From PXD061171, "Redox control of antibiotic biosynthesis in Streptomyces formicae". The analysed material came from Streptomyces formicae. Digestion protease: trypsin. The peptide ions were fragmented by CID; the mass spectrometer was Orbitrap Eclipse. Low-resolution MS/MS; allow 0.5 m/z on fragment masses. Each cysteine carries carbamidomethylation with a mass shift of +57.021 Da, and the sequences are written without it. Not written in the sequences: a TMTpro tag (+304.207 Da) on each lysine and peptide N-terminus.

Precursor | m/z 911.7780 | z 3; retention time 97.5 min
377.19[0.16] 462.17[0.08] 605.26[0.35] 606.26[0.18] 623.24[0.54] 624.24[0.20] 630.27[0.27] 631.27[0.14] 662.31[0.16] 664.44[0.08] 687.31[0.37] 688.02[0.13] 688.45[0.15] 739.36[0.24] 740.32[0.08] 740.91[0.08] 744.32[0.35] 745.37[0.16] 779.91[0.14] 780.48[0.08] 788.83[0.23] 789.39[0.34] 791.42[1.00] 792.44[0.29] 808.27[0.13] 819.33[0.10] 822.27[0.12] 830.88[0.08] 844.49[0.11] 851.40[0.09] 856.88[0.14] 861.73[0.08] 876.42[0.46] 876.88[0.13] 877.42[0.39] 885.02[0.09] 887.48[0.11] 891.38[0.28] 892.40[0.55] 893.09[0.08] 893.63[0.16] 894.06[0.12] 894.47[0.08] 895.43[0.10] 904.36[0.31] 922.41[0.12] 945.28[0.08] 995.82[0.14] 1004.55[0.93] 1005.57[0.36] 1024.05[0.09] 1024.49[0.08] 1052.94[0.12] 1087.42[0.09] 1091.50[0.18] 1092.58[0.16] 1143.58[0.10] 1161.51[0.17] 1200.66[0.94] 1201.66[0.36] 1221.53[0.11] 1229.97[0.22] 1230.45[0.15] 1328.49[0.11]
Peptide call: GQDGELPPNDWESIFGGPAWTR (confidence 99%)
Precursor mass error: -1.2 ppm; Matched intensity: 44%; Protein match: Alpha-glucosidase (KY5_2226, A0A291Q728); Taxon: Streptomyces formicae; Precursor neutral mass: 2732.312 Da
What each peak is: 791.42 is b5 | 1004.55 is y9 | 876.42 is a6 | 687.31 is y6 | 1005.57 is y9 13C | 744.32 is y7 | 605.26 is b3 | 904.36 is b6 | 792.44 is b5 13C | 891.38 is y8 | 630.27 is y5 | 606.26 is b3 13C | 1091.50 is y10 | 745.37 is y7 13C | 662.31 is b4 | 631.27 is y5 13C | 922.41 is b14^2 | 1052.94 is b17^2 | 1024.05 is b16^2 | 462.17 is y3